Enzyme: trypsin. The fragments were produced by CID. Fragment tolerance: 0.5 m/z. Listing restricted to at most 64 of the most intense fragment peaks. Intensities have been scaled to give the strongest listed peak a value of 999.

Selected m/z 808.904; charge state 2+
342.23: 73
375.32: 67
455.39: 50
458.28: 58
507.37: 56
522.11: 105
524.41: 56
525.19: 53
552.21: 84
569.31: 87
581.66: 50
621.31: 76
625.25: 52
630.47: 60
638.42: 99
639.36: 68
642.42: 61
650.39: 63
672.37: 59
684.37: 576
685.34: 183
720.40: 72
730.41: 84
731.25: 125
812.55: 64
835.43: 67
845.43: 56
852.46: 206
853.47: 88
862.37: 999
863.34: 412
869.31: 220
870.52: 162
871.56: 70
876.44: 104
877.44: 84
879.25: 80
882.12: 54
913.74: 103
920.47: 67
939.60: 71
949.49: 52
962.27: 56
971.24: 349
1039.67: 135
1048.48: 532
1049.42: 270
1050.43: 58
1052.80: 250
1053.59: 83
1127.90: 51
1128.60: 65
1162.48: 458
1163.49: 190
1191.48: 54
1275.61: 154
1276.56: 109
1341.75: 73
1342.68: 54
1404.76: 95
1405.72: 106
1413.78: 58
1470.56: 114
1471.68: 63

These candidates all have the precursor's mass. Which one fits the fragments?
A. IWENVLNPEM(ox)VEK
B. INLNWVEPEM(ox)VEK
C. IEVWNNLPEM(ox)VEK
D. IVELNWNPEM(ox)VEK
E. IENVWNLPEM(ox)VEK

Candidate D: IVELNWNPEM(ox)VEK. Match counts for b and y ions: 7 for A, 11 for B, 9 for C, 16 for D and 8 for E.

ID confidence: 99%
Ion assignments: 342.23 [b3], 375.32 [y3], 455.39 [b4], 522.11 [y4], 552.21 [b5-17], 569.31 [b5], 581.66 [y9^2], 638.42 [y10^2], 730.41 [y6-18], 731.25 [y6-17], 845.43 [y7-17], 852.46 [b7-17], 853.47 [b7-17 M+1], 862.37 [y7], 863.34 [y7 M+1], 869.31 [b7], 949.49 [b8-17], 1048.48 [y8], 1049.42 [y8 M+1], 1162.48 [y9], 1163.49 [y9 M+1], 1275.61 [y10], 1276.56 [y10 M+1], 1341.75 [b11], 1342.68 [b11 M+1], 1404.76 [y11], 1470.56 [b12], 1471.68 [b12 M+1]